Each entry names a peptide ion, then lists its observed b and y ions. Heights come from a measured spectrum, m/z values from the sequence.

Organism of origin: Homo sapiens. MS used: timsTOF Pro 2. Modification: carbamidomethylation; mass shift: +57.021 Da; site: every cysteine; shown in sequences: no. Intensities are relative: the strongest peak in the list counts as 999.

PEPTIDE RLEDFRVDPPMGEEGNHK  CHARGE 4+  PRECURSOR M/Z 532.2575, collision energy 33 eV
284.1717 | 345 y2
399.2350 | 365 b3
409.2194 | 615 b6 2+
455.2361 | 55 y4
458.7536 | 480 b7 2+
514.2620 | 340 b4
516.2671 | 999 b8 2+
548.2480 | 350 y10 2+
564.7935 | 584 b9 2+
584.2787 | 200 y5
613.3198 | 495 b10 2+
707.3508 | 300 b12 2+
713.3213 | 260 y6
770.3428 | 385 y7
817.4315 | 225 b6
901.3832 | 230 y8
1031.5269 | 295 b8

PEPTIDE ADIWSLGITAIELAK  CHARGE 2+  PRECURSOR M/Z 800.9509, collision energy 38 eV
300.1554 | 436 b3
331.2340 | 454 y3
460.2766 | 362 y4
486.2347 | 856 b4
573.2667 | 212 b5
573.3607 | 356 y5
644.3978 | 356 y6
686.3508 | 362 b6
743.3723 | 390 b7
745.4454 | 999 y7
858.5295 | 666 y8
915.5510 | 792 y9
1028.6350 | 712 y10
1115.6670 | 522 y11
1301.7463 | 459 y12

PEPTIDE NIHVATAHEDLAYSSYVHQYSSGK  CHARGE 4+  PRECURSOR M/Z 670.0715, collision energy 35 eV
365.1932 | 574 b3
535.2987 | 930 b5
541.2617 | 344 y5
544.7596 | 804 b10 2+
601.3016 | 999 b11 2+
636.3464 | 379 b6
669.3203 | 287 y6
707.3835 | 379 b7
806.3792 | 620 y7
844.4424 | 425 b8
905.4476 | 103 y8
917.4182 | 609 y16 2+
1242.5750 | 666 y11
1476.6754 | 597 y13

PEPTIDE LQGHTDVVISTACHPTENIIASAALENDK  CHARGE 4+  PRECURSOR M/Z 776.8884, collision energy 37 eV
376.1827 | 674 y3
376.1903 | 459 b7 2+
424.2114 | 555 y8 2+
436.2303 | 185 b4
505.2253 | 629 y4
618.3093 | 540 y5
652.3049 | 999 b6
689.3464 | 725 y6
751.3734 | 577 b7
760.3698 | 444 b14 2+
760.3835 | 747 y7
847.4156 | 880 y8
850.4418 | 666 b8
918.4527 | 400 y9
923.9412 | 525 b17 2+
963.5258 | 370 b9
980.9627 | 792 b18 2+
1027.9943 | 422 y19 2+
1031.5367 | 303 y10
1037.5048 | 888 b19 2+
1071.5103 | 466 y20 2+
1129.5653 | 207 b21 2+
1519.7322 | 222 b14

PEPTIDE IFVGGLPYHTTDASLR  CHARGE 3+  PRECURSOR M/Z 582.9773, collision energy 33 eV
261.1598 | 479 b2
417.2496 | 673 b4
446.2722 | 326 y4
450.7303 | 836 y8 2+
474.2711 | 489 b5
532.2620 | 662 y9 2+
561.2991 | 357 y5
580.7884 | 714 y10 2+
662.3468 | 520 y6
665.8411 | 938 y12 2+
694.3519 | 999 y13 2+
743.8860 | 479 y14 2+
763.3945 | 571 y7
817.4203 | 489 y15 2+
900.4534 | 255 y8
1063.5167 | 632 y9
1160.5695 | 336 y10
1387.6964 | 785 y13

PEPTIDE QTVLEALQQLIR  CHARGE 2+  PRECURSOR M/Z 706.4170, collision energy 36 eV
329.1819 | 472 b3
401.2871 | 283 y3
442.2660 | 787 b4
529.3456 | 999 y4
657.4042 | 841 y5
755.4298 | 330 b7
770.4883 | 401 y6
841.5254 | 739 y7
970.5680 | 220 y8
1083.6521 | 559 y9
1182.7205 | 268 y10
1283.7682 | 291 y11

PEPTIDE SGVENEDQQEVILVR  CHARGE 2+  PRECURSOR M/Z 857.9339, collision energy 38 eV
244.1292 | 962 b3
274.1874 | 999 y2
373.1718 | 379 b4
387.2714 | 638 y3
487.2147 | 620 b5
500.3555 | 444 y4
599.4239 | 657 y5
616.2573 | 435 b6
728.4665 | 583 y6
731.2842 | 324 b7
856.5251 | 546 y7
859.3428 | 953 b8
984.5837 | 185 y8
1099.6106 | 694 y9
1116.4440 | 444 b10
1215.5125 | 592 b11
1228.6532 | 213 y10
1328.5964 | 278 b12
1342.6962 | 416 y11

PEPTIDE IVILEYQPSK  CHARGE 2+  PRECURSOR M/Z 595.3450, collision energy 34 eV
213.1598 | 488 b2
326.2438 | 348 b3
331.1976 | 371 y3
439.3279 | 348 b4
459.2562 | 298 y4
568.3705 | 262 b5
622.3195 | 719 y5
751.3621 | 624 y6
864.4462 | 497 y7
977.5302 | 999 y8
1076.5986 | 221 y9